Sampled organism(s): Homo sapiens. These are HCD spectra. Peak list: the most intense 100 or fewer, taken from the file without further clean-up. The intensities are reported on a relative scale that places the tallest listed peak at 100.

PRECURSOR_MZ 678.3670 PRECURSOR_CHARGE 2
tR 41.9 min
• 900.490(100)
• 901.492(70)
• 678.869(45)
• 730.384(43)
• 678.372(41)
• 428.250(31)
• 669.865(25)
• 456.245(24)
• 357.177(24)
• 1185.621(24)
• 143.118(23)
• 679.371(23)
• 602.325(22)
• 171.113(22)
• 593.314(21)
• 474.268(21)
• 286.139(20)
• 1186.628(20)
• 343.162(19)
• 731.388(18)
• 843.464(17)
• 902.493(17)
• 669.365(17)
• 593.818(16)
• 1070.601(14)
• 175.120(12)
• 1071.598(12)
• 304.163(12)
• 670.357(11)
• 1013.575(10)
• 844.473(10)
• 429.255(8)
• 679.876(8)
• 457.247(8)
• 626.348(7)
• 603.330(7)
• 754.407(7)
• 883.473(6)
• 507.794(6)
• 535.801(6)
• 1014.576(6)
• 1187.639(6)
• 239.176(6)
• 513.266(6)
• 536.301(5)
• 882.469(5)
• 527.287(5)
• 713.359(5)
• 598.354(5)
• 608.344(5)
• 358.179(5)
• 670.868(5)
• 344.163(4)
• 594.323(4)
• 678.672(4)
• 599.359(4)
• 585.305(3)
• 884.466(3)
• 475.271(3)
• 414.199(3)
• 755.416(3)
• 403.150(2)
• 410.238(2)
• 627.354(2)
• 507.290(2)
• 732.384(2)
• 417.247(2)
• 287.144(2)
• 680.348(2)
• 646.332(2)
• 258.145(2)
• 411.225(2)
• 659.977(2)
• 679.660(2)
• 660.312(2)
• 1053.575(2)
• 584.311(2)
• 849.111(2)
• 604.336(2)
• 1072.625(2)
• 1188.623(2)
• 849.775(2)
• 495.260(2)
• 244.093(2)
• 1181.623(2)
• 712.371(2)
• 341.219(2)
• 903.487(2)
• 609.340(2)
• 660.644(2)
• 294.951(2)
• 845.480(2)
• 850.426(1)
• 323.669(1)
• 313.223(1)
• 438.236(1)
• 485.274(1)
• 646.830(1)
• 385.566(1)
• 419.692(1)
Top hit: AVDGLGLQQGLER (0.99)
Elemental formula: C57H98N18O20; Calculated monoisotopic mass: 1354.7205 Da; Precursor error: -0.8 ppm; Share of listed intensity explained: 89%; From protein: ADP-ribosylation factor-like protein 4D (ARL4D, P49703); Protein's organism: Homo sapiens; Order taken from the database: A1-V2
Marked peaks:
mz,ion
143.118,a2
171.113,b2
175.120,y1
258.145,a3
286.139,b3
287.144,b3 M+1
304.163,y2
341.219,internal-GLGL
343.162,b4
344.163,b4 M+1
417.247,y3
428.250,a5
429.255,a5 M+1
438.236,b5-H2O
456.245,b5
457.247,b5 M+1
474.268,y4
475.271,y4 M+1
485.274,a6
495.260,b6-H2O
507.290,y9++
513.266,b6
527.287,y10-NH3++
535.801,y10++
536.301,y10++ M+1
584.311,y5-H2O
585.305,y5-NH3
593.314,y11++
593.818,y11++ M+1
594.323,y11++ M+2
598.354,a7
599.359,a7 M+1
602.325,y5
603.330,y5 M+1
604.336,y5 M+2
608.344,b7-H2O
626.348,b7
627.354,b7 M+1
669.365,precursor-H2O++
669.865,precursor-H2O++ M+1
678.372,precursor++
678.869,precursor++ M+1
679.371,precursor++ M+2
679.876,precursor++ M+3
712.371,y6-H2O
713.359,y6-NH3
730.384,y6
731.388,y6 M+1
754.407,b8
755.416,b8 M+1
843.464,y7
844.473,y7 M+1
845.480,y7 M+2
882.469,b9
883.473,y8-NH3
900.490,y8
901.492,y8 M+1
902.493,y8 M+2
1013.575,y9
1014.576,y9 M+1
1053.575,y10-NH3
1070.601,y10
1071.598,y10 M+1
1181.623,b12
1185.621,y11
1186.628,y11 M+1
1187.639,y11 M+2